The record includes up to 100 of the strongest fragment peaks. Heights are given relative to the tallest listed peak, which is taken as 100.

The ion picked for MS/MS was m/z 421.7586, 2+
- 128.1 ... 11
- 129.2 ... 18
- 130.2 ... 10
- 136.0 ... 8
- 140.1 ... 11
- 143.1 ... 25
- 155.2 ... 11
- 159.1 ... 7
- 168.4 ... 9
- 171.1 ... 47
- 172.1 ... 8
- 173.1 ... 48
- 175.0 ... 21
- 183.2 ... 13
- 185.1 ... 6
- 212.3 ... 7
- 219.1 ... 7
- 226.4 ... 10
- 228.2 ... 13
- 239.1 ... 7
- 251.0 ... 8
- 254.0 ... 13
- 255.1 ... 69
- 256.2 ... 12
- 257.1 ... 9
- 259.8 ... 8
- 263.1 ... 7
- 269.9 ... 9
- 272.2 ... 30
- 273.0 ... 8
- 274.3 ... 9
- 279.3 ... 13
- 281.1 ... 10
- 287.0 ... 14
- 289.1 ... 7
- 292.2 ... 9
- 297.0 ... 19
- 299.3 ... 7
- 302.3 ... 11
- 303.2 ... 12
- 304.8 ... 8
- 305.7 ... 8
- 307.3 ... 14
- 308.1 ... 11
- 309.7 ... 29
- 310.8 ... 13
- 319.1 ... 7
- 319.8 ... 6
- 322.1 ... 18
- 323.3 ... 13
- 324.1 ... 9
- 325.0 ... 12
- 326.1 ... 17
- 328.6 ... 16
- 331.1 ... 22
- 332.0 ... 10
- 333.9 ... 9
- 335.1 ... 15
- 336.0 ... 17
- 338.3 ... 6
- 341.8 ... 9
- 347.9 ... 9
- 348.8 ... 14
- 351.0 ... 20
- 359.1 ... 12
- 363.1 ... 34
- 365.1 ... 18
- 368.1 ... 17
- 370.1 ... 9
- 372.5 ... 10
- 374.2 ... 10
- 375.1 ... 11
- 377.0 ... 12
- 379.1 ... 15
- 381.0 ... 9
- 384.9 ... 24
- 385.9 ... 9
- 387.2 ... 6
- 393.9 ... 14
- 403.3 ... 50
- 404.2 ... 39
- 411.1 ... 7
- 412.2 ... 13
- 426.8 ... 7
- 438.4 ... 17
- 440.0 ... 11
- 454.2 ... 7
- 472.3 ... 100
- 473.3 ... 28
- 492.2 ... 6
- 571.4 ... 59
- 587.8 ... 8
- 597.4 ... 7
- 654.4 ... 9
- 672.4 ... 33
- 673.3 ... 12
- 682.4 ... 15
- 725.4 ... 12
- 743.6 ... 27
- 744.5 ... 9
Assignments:
* 175.0 = y1
* 255.1 = y2-NH3
* 272.2 = y2
* 454.2 = y4-H2O
* 472.3 = y4
* 473.3 = y4+i
* 571.4 = b5
Top candidate: (ac)-VKTSLPR [0.55] or LKESLPR [0.25] or VK(ac)TSLPR [0.20]
Measured neutral mass: 841.503 Da

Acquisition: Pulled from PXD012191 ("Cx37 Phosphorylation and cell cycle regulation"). The sample originates from Mus musculus. Recorded for this sample: strain: iRin37-WT (rat insulinoma cell line); material: cells, immunoprecipitated Cx37 gel band; genotype: doxycycline-inducible wild type Cx37; time: 24 h doxycycline induction; extract: Cx37 immunoprecipitation, in-gel trypsin digest. Instrument = Orbitrap Fusion Lumos. Fragment masses are of low resolution, good to about 0.5 m/z.